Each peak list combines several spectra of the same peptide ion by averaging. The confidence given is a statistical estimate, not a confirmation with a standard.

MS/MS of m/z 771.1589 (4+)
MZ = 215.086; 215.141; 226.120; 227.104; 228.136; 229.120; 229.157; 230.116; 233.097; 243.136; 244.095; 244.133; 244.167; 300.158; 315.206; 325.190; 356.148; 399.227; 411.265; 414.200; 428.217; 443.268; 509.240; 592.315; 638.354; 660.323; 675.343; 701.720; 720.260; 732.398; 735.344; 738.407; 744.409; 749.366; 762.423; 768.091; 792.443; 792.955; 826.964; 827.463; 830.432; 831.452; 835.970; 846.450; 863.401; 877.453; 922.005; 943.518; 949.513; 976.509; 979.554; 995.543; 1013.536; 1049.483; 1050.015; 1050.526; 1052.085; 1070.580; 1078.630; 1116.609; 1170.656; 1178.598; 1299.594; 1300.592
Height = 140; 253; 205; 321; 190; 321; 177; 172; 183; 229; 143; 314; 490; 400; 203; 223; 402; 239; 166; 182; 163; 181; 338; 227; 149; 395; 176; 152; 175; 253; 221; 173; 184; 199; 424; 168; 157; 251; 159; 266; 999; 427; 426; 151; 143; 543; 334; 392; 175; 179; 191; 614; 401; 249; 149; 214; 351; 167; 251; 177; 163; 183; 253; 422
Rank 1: APQVVDKVAAVVNN[+0.9840]GVVLESDVDGLMQSVK
Reliability: 0.70
Alternatives: APQVVDKVAAVVN[+0.9840]NGVVLESDVDGLMQSVK (confidence 0.15)
These differ only in where the modification sits.
Protein's organism: Escherichia coli
Labelled peaks (top candidate): 877.453 y8; 831.452 b17^2; 762.423 y7; 943.518 b19-H2O^2; 732.398 b15^2; 1078.630 b11; 592.315 y5; 325.190 internal PQV; 315.206 y3-H2O; 979.554 b10; 744.409 y7-H2O; 1178.598 y11; 443.268 y4-H2O; 976.509 y9; 229.157 y2-NH3; 738.407 b7; 428.217 internal VVNN[+0.9840]

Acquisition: Sample from Escherichia coli. Ions fragmented via HCD.